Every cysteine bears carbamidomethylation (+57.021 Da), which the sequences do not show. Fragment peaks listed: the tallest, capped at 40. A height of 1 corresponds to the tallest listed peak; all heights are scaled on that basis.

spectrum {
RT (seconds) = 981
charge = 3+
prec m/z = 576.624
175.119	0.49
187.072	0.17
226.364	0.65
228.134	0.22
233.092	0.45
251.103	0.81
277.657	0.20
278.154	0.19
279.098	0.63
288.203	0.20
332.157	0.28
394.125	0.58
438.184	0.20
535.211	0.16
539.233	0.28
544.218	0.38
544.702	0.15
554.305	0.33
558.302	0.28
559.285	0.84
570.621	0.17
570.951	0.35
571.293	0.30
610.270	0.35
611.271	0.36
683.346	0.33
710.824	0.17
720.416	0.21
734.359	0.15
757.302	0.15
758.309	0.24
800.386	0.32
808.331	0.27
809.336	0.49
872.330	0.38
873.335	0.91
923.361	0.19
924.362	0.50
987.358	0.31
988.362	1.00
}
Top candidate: KDQDKTDTLEHELR
Match probability: 90%
Runners-up: none
Formula: C71H118N22O28
Calculated monoisotopic mass: 1726.8486 Da
Cleavages seen: 5 of 13
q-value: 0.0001
Protein's organism: Homo sapiens
Observed mass: 1726.850 Da
Fragment assignments: [(175.119, "y1"), (277.657, "y4 2+"), (288.203, "y2"), (554.305, "y4"), (570.621, "precursor-H2O 3+"), (570.951, "precursor-NH3 3+"), (683.346, "y5"), (734.359, "y12-NH3 2+"), (800.386, "y13 2+")]
Probable co-eluting peptide: YDDM[+15.9949]ATCMK [z=2] - y2 278.154, b2 279.098, b3 394.125, y3 438.184, y4 539.233, y5 610.270, y6 757.302, y7 872.330, y8 987.358

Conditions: The sample comes from Homo sapiens. The sample: strain: MCF7; material: cells; extract: pan-14-3-3 immunoprecipitation. Proteins were subjected to digestion with trypsin. Run on Orbitrap Exploris 480, fragmented with HCD.